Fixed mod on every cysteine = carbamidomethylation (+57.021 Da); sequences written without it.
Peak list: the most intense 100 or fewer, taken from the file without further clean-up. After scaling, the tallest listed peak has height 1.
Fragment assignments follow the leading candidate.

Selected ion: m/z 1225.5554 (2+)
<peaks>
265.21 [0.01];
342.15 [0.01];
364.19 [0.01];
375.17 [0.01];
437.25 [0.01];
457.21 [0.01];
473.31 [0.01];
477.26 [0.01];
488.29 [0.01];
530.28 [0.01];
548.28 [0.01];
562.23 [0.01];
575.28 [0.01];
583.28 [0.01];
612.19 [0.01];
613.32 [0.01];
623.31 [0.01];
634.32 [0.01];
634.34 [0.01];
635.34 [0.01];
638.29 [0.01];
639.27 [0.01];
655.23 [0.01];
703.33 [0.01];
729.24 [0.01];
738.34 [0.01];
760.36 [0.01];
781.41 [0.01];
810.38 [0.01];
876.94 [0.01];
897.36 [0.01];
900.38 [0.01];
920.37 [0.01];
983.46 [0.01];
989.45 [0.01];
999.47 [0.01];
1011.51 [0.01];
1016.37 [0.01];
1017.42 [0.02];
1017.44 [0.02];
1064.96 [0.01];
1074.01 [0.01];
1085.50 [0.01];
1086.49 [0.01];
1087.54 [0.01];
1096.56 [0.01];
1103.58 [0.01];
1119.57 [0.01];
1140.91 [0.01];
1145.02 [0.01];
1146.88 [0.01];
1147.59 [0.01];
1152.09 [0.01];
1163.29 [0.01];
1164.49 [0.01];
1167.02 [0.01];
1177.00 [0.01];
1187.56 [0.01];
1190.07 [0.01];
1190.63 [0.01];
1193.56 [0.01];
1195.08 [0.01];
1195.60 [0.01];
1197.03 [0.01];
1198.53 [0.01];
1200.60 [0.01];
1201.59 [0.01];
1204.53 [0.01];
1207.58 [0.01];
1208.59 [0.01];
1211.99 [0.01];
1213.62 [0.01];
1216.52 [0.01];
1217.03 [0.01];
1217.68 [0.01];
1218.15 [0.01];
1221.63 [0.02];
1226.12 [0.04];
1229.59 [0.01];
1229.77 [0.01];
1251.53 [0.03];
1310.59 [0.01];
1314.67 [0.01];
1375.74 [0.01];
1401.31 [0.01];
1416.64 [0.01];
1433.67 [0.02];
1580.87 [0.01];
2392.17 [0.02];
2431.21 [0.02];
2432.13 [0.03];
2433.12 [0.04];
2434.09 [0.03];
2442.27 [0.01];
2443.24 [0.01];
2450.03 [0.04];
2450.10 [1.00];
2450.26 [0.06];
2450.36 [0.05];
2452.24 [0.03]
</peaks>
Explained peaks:
mz,ion
703.33,y6
760.36,y7
920.37,y8
1017.44,y9
1164.49,y10
1251.53,y11
575.28,b5
738.34,b6
999.47,b8
1433.67,b12
1167.02,y20-H2O^2+
457.21,b4-NH3
1416.64,b12-NH3
2450.10,parent
Peptide: VPYNTYNFSISFPCGPENSEK
How sure: 0.60

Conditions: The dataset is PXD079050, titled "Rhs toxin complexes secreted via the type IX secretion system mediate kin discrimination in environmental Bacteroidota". Derived from Chryseobacterium nematophagum. Sample conditions: material: culture supernatant (secreted proteins); genotype: wild type; time: overnight culture; extract: TCA precipitation. Enzyme used for proteolysis: trypsin. Acquired on timsTOF HT.